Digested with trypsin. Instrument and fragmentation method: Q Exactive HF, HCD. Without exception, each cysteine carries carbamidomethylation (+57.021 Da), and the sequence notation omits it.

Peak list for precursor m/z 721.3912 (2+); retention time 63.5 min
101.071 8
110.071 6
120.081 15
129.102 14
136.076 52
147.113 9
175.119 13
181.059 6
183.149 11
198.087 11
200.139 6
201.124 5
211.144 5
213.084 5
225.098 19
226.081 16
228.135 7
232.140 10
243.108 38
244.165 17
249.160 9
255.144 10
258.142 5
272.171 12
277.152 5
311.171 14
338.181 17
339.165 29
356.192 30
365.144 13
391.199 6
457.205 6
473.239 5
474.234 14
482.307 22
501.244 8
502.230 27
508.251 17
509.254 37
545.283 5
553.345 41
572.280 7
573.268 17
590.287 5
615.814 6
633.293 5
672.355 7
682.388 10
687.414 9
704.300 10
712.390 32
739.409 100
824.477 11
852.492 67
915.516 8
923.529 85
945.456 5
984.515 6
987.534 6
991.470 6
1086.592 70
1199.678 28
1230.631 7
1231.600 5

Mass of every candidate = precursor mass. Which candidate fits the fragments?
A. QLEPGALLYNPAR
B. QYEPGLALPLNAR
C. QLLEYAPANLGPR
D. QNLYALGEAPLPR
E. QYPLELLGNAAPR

Option: D; peptide: QNLYALGEAPLPR. b and y ions that find a matching peak: 1 for A, 1 for B, 2 for C, 13 for D and 2 for E.

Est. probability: 0.99
Fragment ions:
a1+ 101.071
immonium Y 136.076
y1+ 175.119
internal-PL-CO 183.149
internal-NL-CO 200.139
internal-PL 211.144
b2-H2O+ 225.098
b2-NH3+ 226.081
internal-NL 228.135
b2+ 243.108
internal-LY-CO 249.160
y2-NH3+ 255.144
y2+ 272.171
internal-LY 277.152
b3-H2O+ 338.181
b3-NH3+ 339.165
b3+ 356.192
internal-NLY 391.199
y4+ 482.307
b4-H2O+ 501.244
b4-NH3+ 502.230
y5+ 553.345
b5-H2O+ 572.280
b5-NH3+ 573.268
b5+ 590.287
y6+ 682.388
p-H2O++ 712.390
y7+ 739.409
y8+ 852.492
y9+ 923.529
y10+ 1086.592
y11+ 1199.678